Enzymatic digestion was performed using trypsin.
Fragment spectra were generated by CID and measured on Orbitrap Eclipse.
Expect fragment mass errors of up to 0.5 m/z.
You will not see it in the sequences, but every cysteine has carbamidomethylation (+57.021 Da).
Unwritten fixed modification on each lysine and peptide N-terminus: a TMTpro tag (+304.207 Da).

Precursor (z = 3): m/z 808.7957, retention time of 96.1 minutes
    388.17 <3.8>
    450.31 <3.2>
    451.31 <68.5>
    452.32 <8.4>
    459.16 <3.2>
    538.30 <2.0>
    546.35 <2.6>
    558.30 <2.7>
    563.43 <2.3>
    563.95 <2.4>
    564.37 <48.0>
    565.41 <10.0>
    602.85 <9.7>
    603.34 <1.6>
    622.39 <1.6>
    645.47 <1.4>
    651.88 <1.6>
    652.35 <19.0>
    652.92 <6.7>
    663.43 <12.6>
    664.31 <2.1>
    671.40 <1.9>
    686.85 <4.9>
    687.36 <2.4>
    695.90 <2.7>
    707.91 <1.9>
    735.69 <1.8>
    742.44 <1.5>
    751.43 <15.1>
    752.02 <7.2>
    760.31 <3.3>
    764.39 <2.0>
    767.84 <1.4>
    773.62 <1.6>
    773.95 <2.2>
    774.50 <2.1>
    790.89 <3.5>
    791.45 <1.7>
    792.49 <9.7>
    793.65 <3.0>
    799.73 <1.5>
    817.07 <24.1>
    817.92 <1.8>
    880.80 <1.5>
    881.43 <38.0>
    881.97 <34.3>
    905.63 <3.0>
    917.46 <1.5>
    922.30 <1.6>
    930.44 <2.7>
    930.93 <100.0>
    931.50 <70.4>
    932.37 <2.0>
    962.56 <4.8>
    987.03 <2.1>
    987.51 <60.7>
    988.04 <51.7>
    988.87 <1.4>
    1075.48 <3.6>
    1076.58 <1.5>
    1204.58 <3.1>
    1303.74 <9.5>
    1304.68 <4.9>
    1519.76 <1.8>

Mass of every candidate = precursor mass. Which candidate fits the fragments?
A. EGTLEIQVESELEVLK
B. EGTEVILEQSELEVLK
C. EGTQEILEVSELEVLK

Candidate C. Matched b and y ions stand at 9 for A, 8 for B and 11 for C.

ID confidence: 99%
Interpreted peaks:
451.31 → y1
564.37 → y2
663.43 → y3
792.49 → y4
905.63 → y5
962.56 → b6
1075.48 → b7
1204.58 → b8
602.85 → b8²⁺
1303.74 → b9
652.35 → b9²⁺
695.90 → b10²⁺
1519.76 → b11
760.31 → b11²⁺
817.07 → b12²⁺
881.43 → b13²⁺
930.93 → b14²⁺
987.51 → b15²⁺
546.35 → y2-H2O
774.50 → y4-H2O
987.03 → y15-H2O²⁺
686.85 → b10-H2O²⁺
751.43 → b11-H2O²⁺
452.32 → y1 M+1
565.41 → y2 M+1
664.31 → y3 M+1
793.65 → y4 M+1
1076.58 → b7 M+1
1304.68 → b9 M+1